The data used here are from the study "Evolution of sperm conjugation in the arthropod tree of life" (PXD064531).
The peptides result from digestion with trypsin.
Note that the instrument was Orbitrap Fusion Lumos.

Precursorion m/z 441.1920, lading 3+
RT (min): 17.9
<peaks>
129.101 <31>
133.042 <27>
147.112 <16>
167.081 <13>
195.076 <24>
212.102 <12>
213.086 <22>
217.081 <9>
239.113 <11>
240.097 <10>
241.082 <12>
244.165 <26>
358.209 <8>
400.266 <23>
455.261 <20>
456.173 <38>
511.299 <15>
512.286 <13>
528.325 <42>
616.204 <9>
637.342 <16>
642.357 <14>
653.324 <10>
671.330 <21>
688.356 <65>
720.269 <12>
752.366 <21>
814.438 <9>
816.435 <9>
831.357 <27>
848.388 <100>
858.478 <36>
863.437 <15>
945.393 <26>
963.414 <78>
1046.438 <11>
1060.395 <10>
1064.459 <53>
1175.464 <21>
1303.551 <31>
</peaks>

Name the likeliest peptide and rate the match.
QETDC(cam)C(cam)QRPK - very strong, 99%

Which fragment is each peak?
129.101 -> y1-18, 133.042 -> immonium C(cam), 147.112 -> y1, 217.081 -> internal-TD, 240.097 -> b2-18, 241.082 -> b2-17, 244.165 -> y2, 400.266 -> y3, 456.173 -> b4-18, 511.299 -> y4-17, 528.325 -> y4, 616.204 -> b5-18, 671.330 -> y5-17, 688.356 -> y5, 831.357 -> y6-17, 848.388 -> y6, 945.393 -> y7-18, 963.414 -> y7, 1060.395 -> b8-18, 1064.459 -> y8, 1175.464 -> b9

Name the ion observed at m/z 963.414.
Assignment for m/z 963.414: y7, i.e. the last 7 residues (DCCQRPK), charge 1+.